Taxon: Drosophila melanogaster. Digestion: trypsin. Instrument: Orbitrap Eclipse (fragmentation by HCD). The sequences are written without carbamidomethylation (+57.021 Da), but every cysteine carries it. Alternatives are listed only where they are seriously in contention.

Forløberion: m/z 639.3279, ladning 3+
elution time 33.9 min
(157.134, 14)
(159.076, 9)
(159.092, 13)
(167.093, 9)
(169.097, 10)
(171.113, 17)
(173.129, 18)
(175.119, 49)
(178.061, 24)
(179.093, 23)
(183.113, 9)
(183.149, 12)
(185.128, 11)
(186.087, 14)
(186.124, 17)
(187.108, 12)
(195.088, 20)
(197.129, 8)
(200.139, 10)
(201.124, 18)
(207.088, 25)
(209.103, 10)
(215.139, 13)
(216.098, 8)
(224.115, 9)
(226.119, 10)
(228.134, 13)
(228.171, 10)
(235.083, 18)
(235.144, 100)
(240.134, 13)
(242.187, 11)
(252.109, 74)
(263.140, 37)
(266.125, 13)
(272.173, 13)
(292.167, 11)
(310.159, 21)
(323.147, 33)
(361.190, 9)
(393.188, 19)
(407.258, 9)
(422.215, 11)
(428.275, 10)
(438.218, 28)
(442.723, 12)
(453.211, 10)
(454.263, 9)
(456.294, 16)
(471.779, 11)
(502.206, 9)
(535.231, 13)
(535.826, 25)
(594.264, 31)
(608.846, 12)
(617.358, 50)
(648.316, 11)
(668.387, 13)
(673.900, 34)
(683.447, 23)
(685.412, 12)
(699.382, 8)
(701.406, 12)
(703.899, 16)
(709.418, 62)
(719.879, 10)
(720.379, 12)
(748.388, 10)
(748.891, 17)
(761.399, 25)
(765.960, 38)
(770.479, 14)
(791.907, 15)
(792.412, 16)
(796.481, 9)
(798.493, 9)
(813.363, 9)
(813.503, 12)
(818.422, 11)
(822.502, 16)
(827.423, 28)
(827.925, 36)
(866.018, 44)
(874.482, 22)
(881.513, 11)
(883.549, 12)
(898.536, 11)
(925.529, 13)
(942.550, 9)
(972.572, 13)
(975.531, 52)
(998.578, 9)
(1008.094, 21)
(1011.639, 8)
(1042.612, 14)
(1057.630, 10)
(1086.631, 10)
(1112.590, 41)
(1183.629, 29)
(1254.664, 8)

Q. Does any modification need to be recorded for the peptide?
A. No modification to report.

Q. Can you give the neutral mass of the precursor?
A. Result 1914.962 Da; calc: (m/z − 1.00728) × 3.

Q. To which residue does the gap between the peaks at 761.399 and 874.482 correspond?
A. A gap of 113.083 fits leucine or isoleucine (L/I), residue mass 113.084.

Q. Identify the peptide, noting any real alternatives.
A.
1) YVASGPSAAHTILINMDR (confidence 0.99)

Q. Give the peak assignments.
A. y(1) (175.119), y(4) (535.231), y(5) (648.316), y(6) (761.399), y(7) (874.482), y(8) (975.531), y(9) (1112.590), y(10) (1183.629), y(11) (1254.664), y(13)(2+) (719.879), y(15)(2+) (791.907), y(16)(2+) (827.423), b(2) (263.140), y(16)-18(2+) (818.422), a(2) (235.144), int(ASG) (216.098), y(13)(2+) M+1 (720.379), y(15)(2+) M+1 (792.412), y(16)(2+) M+1 (827.925)

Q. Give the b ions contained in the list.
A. b2.